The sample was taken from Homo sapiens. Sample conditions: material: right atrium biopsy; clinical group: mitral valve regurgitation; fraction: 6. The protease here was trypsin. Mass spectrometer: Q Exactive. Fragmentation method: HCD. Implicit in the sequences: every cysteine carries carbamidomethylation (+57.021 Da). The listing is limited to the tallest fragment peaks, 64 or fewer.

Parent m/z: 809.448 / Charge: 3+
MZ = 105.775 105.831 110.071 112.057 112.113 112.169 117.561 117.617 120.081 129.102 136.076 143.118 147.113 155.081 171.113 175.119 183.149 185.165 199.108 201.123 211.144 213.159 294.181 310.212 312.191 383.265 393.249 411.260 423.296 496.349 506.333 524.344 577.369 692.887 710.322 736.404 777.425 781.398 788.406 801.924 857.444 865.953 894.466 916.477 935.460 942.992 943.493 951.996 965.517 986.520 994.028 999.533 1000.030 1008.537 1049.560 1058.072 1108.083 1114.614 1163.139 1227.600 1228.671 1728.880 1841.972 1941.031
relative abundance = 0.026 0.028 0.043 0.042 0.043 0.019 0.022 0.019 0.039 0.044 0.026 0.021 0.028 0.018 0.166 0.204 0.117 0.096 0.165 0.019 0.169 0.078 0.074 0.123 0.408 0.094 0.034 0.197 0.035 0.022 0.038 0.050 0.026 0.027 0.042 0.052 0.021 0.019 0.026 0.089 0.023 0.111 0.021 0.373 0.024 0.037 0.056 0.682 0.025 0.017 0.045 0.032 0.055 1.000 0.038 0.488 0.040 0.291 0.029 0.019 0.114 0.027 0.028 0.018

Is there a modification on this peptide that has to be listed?
Nope.

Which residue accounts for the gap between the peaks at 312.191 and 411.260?
For a gap of 99.069, the match is valine (V), with residue mass 99.068.

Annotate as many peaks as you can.
171.113 is a2+, 175.119 is y1+, 183.149 is int. PL-CO, 185.165 is int. LV-CO, 199.108 is b2+, 211.144 is int. PL, 213.159 is int. LV, 294.181 is b3-H2O+, 310.212 is int. PLV, 312.191 is b3+, 383.265 is a4+, 393.249 is b4-H2O+, 411.260 is b4+, 423.296 is int. PLVL, 496.349 is a5+, 506.333 is b5-H2O+, 524.344 is b5+, 577.369 is b6-H2O+, 692.887 is y11++, 736.404 is y12++, 801.924 is y13++, 857.444 is y14-NH3++, 865.953 is y14++, 916.477 is y15++, 942.992 is y16-H2O++, 943.493 is y16-H2O++ M+1, 951.996 is y16++, 999.533 is y17-H2O++, 1000.030 is y17-NH3++, 1008.537 is y17++, 1049.560 is y18-NH3++, 1058.072 is y18++, 1114.614 is y19++, 1163.139 is y20++, 1228.671 is y10+

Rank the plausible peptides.
TPLVLATQMSRPTICQLLIDR (0.99)

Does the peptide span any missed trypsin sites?
No missed sites.

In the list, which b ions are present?
b2, b3, b4 and b5.

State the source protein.
Uveal autoantigen with coiled-coil domains and ankyrin repeats (UACA, Q9BZF9), residues 169 to 189.